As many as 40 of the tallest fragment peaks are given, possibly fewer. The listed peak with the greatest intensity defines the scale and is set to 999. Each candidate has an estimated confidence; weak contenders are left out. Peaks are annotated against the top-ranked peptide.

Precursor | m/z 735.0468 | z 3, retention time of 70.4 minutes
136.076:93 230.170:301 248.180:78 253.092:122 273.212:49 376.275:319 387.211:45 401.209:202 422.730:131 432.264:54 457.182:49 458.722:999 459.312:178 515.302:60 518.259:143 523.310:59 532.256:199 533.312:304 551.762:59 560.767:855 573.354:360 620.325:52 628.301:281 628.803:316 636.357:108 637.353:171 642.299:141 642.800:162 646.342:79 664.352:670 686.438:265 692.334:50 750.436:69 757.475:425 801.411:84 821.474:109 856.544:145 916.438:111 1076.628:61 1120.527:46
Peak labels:
- 376.275: y1 +K(tmt)
- 523.310: y2 +M(ox)
- 637.353: y3 +N
- 750.436: y4 +L
- 821.474: y5 +A
- 432.264: b2 +(tmt)-TT
- 533.312: b3 +T
- 664.352: b4 +M
- 801.411: b5 +H
- 401.209: b5(2+)
- 916.438: b6 +D
- 458.722: b6(2+)
- 532.256: b7(2+) +F
- 1120.527: b8 +G
- 560.767: b8(2+)
- 642.299: b9(2+) +Y
- 459.312: y2-CH4SO
- 573.354: y3-CH4SO
- 620.325: y3-NH3
- 686.438: y4-CH4SO
- 757.475: y5-CH4SO
- 856.544: y6-CH4SO
- 1076.628: y8-CH4SO
- 515.302: b3-H2O
- 646.342: b4-H2O
- 551.762: b8-H2O(2+)
- 636.357: a4
- 253.092: int. HD
- 457.182: int. HDFG
- 136.076: immonium Y
- 230.170: intact tag
- 642.800: b9(2+) isotope
Rank 1: (tmt)-TTTMHDFGYVALNM(ox)K(tmt) (almost certain, 99%)
Modifications: a TMT 6/10/11-plex tag on the N-terminus, oxidation on M14 and a TMT 6/10/11-plex tag on K15 | Error: -1.5 ppm | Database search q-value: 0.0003 | Protein: Titin (sls, Q9I7U4) | Residues: 1739-1753 | Measured neutral mass: 2202.119 Da

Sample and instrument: Sample: Drosophila melanogaster. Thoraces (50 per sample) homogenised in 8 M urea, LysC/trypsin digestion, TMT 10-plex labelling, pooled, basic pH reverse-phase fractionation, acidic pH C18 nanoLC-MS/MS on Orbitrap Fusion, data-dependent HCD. Recorded for this sample: run type: fraction series; strain: w1118; material: thorax (skeletal muscle), male; mixed conditions: age 1 week and 8 weeks; fraction: 3. Enzyme used for proteolysis: trypsin. Setup: Orbitrap Fusion, HCD.